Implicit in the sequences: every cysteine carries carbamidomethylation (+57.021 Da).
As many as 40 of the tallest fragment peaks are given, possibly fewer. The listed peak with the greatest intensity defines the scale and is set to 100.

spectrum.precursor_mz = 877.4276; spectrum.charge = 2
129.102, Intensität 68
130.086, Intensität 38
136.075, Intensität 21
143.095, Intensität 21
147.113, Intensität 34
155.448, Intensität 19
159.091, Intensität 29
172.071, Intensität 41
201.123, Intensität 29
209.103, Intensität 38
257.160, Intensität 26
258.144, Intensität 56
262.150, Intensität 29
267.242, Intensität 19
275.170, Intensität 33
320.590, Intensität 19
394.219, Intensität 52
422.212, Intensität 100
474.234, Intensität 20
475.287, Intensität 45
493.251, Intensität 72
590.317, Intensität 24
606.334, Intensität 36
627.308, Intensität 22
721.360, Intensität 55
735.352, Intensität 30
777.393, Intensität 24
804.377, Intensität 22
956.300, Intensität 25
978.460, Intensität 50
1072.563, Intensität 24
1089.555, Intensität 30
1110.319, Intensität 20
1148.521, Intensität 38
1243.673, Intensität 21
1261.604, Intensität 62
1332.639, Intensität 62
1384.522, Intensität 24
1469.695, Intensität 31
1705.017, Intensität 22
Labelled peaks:
147.113	y1 +K
275.170	y2 +Q
475.287	y4 +SL
590.317	y5 +D
1148.521	y9
1261.604	y10 +L
1332.639	y11 +A
1469.695	y12 +H
735.352	y12^2
172.071	b2 +GN
422.212	b4 +LH
493.251	b5 +A
606.334	b6 +L
721.360	b7 +D
978.460	b9 +QE
804.377	b14^2
129.102	y1-H2O
130.086	y1-NH3
258.144	y2-NH3
257.160	a3
394.219	a4
201.123	int. SL
209.103	int. HA
159.091	imm. W
Suggested sequence: GNLHALDQEWDSLQK (near certain, 99%)
PTMs: none; Calculated mass: 1752.8431 Da; Precursor mass error: -1.4 ppm; Share of listed intensity explained: 75%; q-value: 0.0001; Protein: Desmoplakin b (LOC115591463, A0A671W225); Residues whose order the peaks leave open: G1-N2, Q8-E9, S12-L13

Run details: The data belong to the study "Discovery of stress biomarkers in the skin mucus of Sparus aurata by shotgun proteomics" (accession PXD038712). The sample is from Sparus aurata. Recorded for this sample: material: skin mucus; treatment: hypoxia. The proteins had been digested by trypsin. Spectra were acquired on Q Exactive.